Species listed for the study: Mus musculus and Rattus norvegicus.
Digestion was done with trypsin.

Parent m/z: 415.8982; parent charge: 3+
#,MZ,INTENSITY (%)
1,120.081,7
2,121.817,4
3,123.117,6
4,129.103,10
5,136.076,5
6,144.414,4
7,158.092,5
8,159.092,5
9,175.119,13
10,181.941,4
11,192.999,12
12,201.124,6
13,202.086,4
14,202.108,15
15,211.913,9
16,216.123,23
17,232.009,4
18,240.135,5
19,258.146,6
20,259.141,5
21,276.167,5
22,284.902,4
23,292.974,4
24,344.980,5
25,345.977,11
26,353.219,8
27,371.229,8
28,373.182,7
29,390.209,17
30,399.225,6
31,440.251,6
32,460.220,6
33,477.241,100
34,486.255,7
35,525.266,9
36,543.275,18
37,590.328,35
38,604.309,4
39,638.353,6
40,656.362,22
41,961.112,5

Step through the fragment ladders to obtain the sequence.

Charge 3+ and m/z 415.8982 put the neutral mass of the precursor at 1244.673 Da.

Stepping through the y ions from the C-terminus, beginning from water plus a proton (19.018):
y1 175.119: +156.101 = R
y2 276.167: +101.048 = T
y3 390.209: +114.042 = N
y4 477.241: +87.032 = S
y5 590.328: +113.087 = L/I
From the final y ion to the whole peptide (MH+): 655.35 = an open gap

The b series is read from the N-terminus and starts from a proton (1.007):
b2 258.146: +257.139 = tentatively E + K, or R + T, order unknown
b3 371.229: +113.083 = L/I
b4 486.255: +115.026 = D
b5 543.275: +57.020 = G
b6 656.362: +113.087 = L/I

Combined: [257.139 Da]LDGLLSNTR. These steps give only the mass of each gap. Each L may be isoleucine.

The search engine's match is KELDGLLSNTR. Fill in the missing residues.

257.139 Da is KE, whose residues add up to 257.138.
Its calculated mass is 1244.672 Da, and the precursor gives 1244.673.

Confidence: 0.99
Interpreted peaks:
ion	m/z
y1-NH3	158.092
y1	175.119
internal LS	201.124
b2-H2O	240.135
b2	258.146
y2-NH3	259.141
y2	276.167
b3-H2O	353.219
b3	371.229
y3-NH3	373.182
y3	390.209
internal LDGL	399.225
y4-NH3	460.220
y4	477.241
b4	486.255
b5-H2O	525.266
b5	543.275
y5	590.328
b6-H2O	638.353
b6	656.362